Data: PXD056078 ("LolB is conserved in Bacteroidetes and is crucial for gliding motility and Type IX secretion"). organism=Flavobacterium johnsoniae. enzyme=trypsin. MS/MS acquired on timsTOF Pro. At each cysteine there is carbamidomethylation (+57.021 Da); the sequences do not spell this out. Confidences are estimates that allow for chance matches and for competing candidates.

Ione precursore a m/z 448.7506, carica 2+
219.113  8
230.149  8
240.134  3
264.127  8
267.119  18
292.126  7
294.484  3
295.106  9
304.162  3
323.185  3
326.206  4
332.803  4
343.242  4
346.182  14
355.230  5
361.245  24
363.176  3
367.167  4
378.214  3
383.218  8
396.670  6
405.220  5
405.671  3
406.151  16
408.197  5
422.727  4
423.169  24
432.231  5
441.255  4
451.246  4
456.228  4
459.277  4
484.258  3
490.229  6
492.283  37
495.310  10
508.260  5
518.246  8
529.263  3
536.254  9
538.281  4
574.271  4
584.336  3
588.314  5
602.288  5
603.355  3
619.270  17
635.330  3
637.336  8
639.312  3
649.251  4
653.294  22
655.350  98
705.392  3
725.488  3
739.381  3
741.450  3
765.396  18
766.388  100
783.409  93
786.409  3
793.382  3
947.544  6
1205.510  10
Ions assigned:
* 361.245 = y3
* 492.283 = y4
* 655.350 = y5
* 783.409 = y6
* 536.254 = b4
* 230.149 = y2-H2O
* 637.336 = y5-H2O
* 765.396 = y6-H2O
* 766.388 = y6-NH3
* 518.246 = b4-H2O
* 508.260 = a4
* 346.182 = internal MLT
* 408.197 = internal YML
* 423.169 = internal QYM
Assignment: IQYMLTK
ID confidence: 98%
Elemental formula: C41H69N9O11S
Intensity explained: 62%
Backbone bonds with an ion: 4 of 6
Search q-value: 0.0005
Neutral mass: 895.487 Da
Order not shown by the fragments: L5-K7